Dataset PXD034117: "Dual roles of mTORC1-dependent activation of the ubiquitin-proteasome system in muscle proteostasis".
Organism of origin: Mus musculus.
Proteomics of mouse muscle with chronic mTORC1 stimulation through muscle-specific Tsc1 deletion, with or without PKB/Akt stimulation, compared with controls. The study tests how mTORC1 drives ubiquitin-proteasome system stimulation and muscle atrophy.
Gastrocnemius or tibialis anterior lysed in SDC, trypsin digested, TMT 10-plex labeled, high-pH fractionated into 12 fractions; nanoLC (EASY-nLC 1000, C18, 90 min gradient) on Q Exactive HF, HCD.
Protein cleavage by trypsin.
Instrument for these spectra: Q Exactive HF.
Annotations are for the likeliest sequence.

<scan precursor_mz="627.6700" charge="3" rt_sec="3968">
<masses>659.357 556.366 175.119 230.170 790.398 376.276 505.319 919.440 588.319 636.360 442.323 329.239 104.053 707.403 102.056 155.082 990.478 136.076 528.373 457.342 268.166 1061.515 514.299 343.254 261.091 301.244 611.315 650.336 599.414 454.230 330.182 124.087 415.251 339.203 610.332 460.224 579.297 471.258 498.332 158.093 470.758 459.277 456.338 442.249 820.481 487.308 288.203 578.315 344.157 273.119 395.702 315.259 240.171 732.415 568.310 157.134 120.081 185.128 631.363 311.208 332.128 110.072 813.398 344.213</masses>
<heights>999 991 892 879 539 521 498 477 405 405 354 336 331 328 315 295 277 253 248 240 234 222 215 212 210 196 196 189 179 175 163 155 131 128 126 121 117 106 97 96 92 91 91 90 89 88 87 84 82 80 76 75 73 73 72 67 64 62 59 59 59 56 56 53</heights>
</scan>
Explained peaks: y1 +K[TMT6plex] = 376.276, y2 +E = 505.319, y3 +M = 636.360, y4 +A = 707.403, y5 +L = 820.481, b2 +[TMT6plex]-TQ = 459.277, b3 +E = 588.319, b4 +A = 659.357, b5 +M = 790.398, b6 +E = 919.440, b7 +A = 990.478, b8 +A = 1061.515, y2-H2O = 487.308, b2-NH3 = 442.249, a4 = 631.363, internal EAM = 332.128, immonium E = 102.056, immonium M = 104.053, cleaved tag = 230.170
Candidates:
- [TMT6plex]-TQEAMEAALAMEK[TMT6plex] - 99%
Modifications: a TMT 6/10/11-plex tag on the N-terminus and a TMT 6/10/11-plex tag on K13 | Molecular formula: C74[13C]8H139N17[15N]2O26S2 | Precursor mass error: +4.9 ppm | Matched intensity: 46% | Bond coverage: 11 of 12 | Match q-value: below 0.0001 | Order not shown by the fragments: T1-Q2